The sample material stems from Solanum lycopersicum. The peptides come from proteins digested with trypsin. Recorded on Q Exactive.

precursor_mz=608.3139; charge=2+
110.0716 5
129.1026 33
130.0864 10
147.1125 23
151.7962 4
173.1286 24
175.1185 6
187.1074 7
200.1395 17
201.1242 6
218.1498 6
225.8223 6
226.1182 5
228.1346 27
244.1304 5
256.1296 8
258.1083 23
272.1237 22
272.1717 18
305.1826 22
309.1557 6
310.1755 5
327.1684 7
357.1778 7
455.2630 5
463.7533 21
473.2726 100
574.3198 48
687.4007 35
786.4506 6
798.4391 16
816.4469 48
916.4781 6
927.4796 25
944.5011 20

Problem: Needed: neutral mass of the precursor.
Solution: Taking the proton mass 1.00728 off the m/z and then multiplying by 2 gives 1214.613 Da.

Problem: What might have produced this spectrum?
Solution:
1) GDVQELTPASAK	99%

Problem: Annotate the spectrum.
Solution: 473.27 y5, 574.32 y6, 816.45 y8, 687.40 y7, 129.10 y1-H2O, 228.13 int. VQ, 927.48 y9-NH3, 147.11 y1, 258.11 int. QE, 272.12 b3, 305.18 y3, 463.75 y9-H2O 2+, 944.50 y9, 200.14 y2-H2O, 798.44 y8-H2O, 130.09 y1-NH3, 256.13 int. PAS, 357.18 int. VQE, 327.17 int. PASA, 218.15 y2, 201.12 y2-NH3, 455.26 y5-H2O, 244.13 a3

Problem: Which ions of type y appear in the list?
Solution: y1, y2, y3, y5, y6, y7, y8 and y9.

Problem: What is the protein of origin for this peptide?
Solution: RRM domain-containing protein (LOC101245856, A0A3Q7H1V1), residues 271 to 282.

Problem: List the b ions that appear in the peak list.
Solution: b3.